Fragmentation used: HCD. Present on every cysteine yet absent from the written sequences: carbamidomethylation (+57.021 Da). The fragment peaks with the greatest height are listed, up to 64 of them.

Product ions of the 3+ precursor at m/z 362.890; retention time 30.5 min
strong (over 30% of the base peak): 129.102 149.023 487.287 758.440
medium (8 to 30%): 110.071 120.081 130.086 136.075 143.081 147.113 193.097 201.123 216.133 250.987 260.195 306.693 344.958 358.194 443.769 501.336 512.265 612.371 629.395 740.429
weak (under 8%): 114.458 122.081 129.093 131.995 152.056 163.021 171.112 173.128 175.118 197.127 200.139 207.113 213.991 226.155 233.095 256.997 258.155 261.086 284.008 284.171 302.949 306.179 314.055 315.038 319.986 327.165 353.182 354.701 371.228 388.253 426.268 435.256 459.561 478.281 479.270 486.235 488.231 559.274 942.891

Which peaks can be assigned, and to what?
y_1-18 129.102; y_1-17 130.086; y_1 147.113; a_2 173.128; b_2 201.123; internal SK 216.133; y_2 260.195; y_5-17^2 306.693; y_3-17 371.228; y_3 388.253; y_7-17^2 435.256; y_7^2 443.769; y_8-18^2 478.281; y_8^2 487.287; y_4 501.336; y_5-17 612.371; y_5 629.395; y_6 758.440

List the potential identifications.
LSKQ[+0.9840]QLQLK
ID confidence: fairly confident